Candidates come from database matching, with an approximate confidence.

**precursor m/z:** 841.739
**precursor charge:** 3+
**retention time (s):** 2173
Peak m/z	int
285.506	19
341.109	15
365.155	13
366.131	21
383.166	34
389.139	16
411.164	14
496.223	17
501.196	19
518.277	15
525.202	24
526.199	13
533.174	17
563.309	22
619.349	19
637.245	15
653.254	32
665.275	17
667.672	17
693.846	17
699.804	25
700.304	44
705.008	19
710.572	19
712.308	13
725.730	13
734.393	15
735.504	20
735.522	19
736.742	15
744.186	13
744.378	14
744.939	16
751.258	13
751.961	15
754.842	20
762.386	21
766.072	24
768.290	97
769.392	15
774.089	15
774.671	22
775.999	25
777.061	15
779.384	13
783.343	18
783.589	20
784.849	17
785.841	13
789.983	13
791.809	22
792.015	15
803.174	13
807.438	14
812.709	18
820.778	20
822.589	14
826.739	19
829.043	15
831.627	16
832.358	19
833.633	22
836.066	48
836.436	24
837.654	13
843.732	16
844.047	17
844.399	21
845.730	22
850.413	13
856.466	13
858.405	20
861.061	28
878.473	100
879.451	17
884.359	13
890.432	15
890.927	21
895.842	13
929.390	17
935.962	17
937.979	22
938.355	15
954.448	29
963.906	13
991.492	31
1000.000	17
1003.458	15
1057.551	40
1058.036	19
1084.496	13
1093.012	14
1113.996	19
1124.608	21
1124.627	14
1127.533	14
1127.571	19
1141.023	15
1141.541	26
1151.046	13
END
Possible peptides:
- C[+39.9949]PGINQDPGPHKDPALVQDSGLPK [long shot, 25%]
Observed mass: 2522.195 Da
Fragment assignments:
m/z 878.473: y17 2+
m/z 768.290: b7
m/z 836.066: prec-NH3 3+
m/z 700.304: b13 2+
m/z 653.254: b6
m/z 991.492: y19-NH3 2+
m/z 954.448: b18 2+
m/z 525.202: b5
m/z 890.927: b17 2+ isotope
m/z 832.358: b16-NH3 2+
m/z 935.962: y18 2+
m/z 1000.000: y19 2+
m/z 890.432: b17 2+
m/z 1003.458: b19-NH3 2+
m/z 1124.627: y11
m/z 744.378: y7
m/z 411.164: b4
m/z 751.258: b7-NH3

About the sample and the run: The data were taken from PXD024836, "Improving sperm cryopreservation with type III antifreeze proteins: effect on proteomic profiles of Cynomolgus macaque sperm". Sample details: organism: Macaca fascicularis; material: sperm. Digested with trypsin. Measurements were performed with timsTOF Pro as the instrument.